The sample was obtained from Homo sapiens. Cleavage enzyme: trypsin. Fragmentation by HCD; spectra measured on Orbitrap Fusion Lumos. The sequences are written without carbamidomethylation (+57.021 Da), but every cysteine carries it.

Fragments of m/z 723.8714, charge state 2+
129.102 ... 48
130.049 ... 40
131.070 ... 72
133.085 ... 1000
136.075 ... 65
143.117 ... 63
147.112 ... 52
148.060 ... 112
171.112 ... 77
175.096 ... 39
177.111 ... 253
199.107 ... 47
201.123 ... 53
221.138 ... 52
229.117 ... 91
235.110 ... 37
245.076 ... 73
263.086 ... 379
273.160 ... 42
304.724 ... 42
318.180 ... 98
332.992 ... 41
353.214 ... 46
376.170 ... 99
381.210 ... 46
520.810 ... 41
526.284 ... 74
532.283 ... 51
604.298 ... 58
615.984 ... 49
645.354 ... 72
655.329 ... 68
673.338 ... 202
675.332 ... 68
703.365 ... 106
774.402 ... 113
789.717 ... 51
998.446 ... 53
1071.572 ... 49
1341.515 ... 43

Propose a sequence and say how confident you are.
AVFVDLEPTVIDE
Probability: 99%

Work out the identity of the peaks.
148.060 [y1 +E] | 263.086 [y2 +D] | 376.170 [y3 +I] | 673.338 [y6 +PTV] | 171.112 [b2 +AV] | 318.180 [b3 +F] | 645.354 [b6 +VDL] | 774.402 [b7 +E] | 1071.572 [b10 +PTV] | 130.049 [y1-H2O] | 245.076 [y2-H2O] | 655.329 [y6-H2O] | 143.117 [a2] | 526.284 [PTVID internal]

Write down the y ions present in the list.
y1, y2, y3 and y6.

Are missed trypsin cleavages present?
Missed cleavages: none.

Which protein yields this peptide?
Tubulin alpha-1A chain (TUBA1A, Q71U36), residues 65 to 77 (other genes whose proteins hold it: 3).